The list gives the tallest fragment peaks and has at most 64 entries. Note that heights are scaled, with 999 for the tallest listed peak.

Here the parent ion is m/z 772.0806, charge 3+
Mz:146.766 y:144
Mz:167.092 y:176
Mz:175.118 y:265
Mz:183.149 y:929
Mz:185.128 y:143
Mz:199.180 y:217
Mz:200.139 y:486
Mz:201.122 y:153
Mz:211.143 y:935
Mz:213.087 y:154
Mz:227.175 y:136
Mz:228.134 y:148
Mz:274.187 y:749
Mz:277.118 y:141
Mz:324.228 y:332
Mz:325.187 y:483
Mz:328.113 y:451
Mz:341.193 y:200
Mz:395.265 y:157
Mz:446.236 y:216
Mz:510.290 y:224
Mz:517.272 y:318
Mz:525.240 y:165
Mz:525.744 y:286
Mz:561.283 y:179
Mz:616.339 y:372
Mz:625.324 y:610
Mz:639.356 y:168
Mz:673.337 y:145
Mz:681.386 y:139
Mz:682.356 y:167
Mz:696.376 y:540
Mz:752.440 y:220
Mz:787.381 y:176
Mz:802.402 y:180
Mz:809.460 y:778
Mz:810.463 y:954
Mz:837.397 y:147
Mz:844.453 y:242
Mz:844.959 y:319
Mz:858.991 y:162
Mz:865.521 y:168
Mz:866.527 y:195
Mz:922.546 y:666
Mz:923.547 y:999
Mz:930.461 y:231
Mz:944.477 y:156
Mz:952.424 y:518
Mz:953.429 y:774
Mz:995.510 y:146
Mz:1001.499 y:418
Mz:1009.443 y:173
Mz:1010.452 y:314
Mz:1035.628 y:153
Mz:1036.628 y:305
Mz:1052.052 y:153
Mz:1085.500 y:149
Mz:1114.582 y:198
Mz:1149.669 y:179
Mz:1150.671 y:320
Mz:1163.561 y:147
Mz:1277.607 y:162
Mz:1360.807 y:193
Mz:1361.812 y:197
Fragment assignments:
175.12 → y1
274.19 → y2
446.24 → y4
517.27 → y5
616.34 → y6
802.40 → y7
930.46 → y8
1001.50 → y9
1114.58 → y10
Ranked matches:
  STLTDSLVAAAGIIAQE(cam)VAGDVR: 40%
  another sequence or form: 60%
Observed mass: 2313.220 Da

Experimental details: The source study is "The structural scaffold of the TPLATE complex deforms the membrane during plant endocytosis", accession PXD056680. Material from Arabidopsis thaliana was analysed. Protein digestion was performed with trypsin.